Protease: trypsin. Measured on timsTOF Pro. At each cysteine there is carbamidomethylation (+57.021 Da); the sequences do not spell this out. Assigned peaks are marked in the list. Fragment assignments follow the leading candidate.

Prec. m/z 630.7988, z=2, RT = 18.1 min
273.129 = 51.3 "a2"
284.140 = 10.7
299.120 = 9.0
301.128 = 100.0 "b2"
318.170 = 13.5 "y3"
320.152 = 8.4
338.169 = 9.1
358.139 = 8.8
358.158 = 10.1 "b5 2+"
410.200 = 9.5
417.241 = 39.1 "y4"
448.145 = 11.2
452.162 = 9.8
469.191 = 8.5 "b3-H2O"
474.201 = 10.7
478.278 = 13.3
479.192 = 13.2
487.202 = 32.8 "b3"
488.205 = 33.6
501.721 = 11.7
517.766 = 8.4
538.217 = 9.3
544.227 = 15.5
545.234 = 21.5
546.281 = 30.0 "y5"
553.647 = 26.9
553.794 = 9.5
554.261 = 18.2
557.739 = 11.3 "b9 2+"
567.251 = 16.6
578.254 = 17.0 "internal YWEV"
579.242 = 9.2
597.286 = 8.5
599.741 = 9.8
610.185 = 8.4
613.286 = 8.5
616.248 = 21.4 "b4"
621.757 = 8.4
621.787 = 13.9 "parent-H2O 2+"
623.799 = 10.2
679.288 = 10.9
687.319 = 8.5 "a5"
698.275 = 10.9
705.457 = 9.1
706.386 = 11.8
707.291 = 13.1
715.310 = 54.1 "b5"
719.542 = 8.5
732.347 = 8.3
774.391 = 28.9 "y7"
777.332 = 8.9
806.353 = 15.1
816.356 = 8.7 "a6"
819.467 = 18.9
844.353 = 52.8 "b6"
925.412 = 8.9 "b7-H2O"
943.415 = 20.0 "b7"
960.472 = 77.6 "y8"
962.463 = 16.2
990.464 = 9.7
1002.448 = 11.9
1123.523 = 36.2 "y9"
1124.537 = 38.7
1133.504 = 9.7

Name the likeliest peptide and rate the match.
HYWEVEVGNK
Certainty: secure
Other possibilities: none found

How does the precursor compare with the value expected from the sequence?
The calculated m/z equals 630.8040; accordingly, the error equals -8.3 ppm.